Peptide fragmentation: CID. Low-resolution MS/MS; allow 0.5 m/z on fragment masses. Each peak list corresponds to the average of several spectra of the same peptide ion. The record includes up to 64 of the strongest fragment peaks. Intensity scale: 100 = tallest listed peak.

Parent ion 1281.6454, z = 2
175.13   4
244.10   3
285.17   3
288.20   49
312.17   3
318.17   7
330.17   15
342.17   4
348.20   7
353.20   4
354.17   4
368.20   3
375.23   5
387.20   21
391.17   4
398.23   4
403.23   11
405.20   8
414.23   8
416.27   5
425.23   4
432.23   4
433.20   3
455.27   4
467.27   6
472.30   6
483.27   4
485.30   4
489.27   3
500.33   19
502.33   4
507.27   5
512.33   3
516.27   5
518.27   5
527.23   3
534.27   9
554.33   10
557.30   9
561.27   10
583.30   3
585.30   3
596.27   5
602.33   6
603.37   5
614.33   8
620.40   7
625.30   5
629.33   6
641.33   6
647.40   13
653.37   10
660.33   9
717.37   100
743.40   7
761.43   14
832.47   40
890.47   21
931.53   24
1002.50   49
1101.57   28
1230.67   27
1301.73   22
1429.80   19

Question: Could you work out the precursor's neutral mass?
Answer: 2561.276 Da; that is (m/z − 1.00728) times 2.

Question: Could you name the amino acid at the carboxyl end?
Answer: R (arginine).

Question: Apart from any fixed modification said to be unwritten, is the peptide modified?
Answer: No reportable modification.

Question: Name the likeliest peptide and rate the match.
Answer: FSLFGLGGEPAGGAAEVAVDGGTVDLR
Reliability: 0.99

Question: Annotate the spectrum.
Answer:
175.13 → y1
288.20 → y2
330.17 → b3-H2O
348.20 → b3
403.23 → y3
467.27 → a4
485.30 → y4-NH3
502.33 → y4
534.27 → b5-H2O
585.30 → y5-H2O
603.37 → y5
647.40 → b6-H2O
660.33 → y6
717.37 → y7
761.43 → b8-H2O
832.47 → y8
890.47 → b9-H2O
931.53 → y9
1002.50 → y10
1101.57 → y11
1230.67 → y12
1301.73 → y13
1429.80 → y15

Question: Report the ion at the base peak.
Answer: mz=717.37; ion=y7; description=the last 7 residues (GGTVDLR), charge 1+

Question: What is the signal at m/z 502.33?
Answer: You are looking at y4 at m/z 502.33, which corresponds to the last 4 residues (VDLR), charge 1+.

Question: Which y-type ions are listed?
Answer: y1, y2, y3, y4, y5, y6, y7, y8, y9, y10, y11, y12, y13 and y15.

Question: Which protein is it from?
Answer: Golgi-resident adenosine 3',5'-bisphosphate 3'-phosphatase (Bpnt2, D4AD37), residues 36 to 62.